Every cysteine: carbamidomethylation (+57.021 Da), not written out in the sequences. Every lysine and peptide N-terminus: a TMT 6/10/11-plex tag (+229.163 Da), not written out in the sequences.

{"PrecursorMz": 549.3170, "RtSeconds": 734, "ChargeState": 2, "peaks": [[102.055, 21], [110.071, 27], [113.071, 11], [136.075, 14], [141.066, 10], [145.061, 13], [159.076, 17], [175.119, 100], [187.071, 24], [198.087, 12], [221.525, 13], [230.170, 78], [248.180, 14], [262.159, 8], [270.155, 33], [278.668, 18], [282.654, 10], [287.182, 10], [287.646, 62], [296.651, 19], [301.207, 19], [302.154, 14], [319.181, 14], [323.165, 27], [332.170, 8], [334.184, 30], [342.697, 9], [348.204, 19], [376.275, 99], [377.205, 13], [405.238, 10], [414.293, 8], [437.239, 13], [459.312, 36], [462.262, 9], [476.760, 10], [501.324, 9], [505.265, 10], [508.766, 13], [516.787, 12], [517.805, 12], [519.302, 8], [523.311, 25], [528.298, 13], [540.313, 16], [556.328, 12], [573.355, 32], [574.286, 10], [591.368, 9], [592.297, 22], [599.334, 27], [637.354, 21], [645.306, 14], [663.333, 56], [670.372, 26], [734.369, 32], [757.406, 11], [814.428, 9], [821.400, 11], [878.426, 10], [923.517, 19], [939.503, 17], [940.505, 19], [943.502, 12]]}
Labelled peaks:
  175.119 y1 +R
  301.207 b1 +A
  414.293 b2 +L
  501.324 b3 +S
  348.204 b5^2 +HG
  923.517 b7 +ID
  462.262 b7^2
  540.313 precursor-H2O^2
  110.071 imm H
  230.170 intact tag
Putative peptide: ALSHGIDR, 0.95
PTMs: only the fixed ones | Elemental formula: C44[13C]4H81N14[15N]O14 | Calculated mass: 1096.6192 Da | Mass error: +0.2 ppm | Bonds covered: 5 of 7 | Order taken from the database: H4-G5, I6-D7
Probably mixed in: M(+15.99)QSAASGENM(+15.99)K, 3+, precursor 548.61. Ions: y1 376.275, b2 505.265, y2 523.311, b3 592.297, y3 637.354, b4 663.333, b5 734.369, b6 821.400, b7 878.426

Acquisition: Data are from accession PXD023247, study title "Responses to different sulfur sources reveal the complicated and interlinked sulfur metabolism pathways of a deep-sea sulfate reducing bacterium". The sample originates from Oceanidesulfovibrio marinus. The sample: run type: fraction series; strain: CS1; material: cells. Digestion of the proteins employed trypsin. Instrument: Q Exactive Plus; fragmentation: HCD.